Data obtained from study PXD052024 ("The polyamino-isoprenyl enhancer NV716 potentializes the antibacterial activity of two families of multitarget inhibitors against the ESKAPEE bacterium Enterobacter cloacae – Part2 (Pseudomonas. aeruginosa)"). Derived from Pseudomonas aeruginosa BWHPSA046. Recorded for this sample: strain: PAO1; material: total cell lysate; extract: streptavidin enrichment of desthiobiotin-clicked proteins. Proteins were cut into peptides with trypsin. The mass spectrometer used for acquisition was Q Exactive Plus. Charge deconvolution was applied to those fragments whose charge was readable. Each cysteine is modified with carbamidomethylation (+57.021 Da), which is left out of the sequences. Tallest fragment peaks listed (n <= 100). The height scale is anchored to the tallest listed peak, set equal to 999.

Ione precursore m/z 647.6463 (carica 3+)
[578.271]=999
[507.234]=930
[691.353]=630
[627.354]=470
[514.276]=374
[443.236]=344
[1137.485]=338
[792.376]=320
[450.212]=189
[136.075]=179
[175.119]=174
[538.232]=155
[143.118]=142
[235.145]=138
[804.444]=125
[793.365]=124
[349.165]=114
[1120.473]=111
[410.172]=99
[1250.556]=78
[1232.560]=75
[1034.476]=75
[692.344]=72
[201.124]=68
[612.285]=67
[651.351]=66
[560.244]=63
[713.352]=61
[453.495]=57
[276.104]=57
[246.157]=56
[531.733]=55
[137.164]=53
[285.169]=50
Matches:
* VYM[+15.9949]QPASEGTGIIAGGAM[+15.9949]R, 0.99
Modified residues: oxidation on M3 and oxidation on M18 | Formula: C81H133N23O28S2 | Mass error: +2.0 ppm | Bond coverage: 8 of 18 | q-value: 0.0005 | Protein match: Small ribosomal subunit protein uS5 (rpsE, Q9HWF2) | Organism: Pseudomonas aeruginosa | Precursor neutral mass: 1939.917 Da
Fragment annotation:
y1: 175.12
y4: 450.21
y5: 507.23
y6: 578.27
y7: 691.35
y8: 804.44
b3: 410.17
b4: 538.23
b11: 1137.49
b12: 1250.56
y5-CH4SO: 443.24
y6-CH4SO: 514.28
y7-CH4SO: 627.35
b11-NH3: 1120.47
b12-H2O: 1232.56
a2: 235.15
immonium Y: 136.08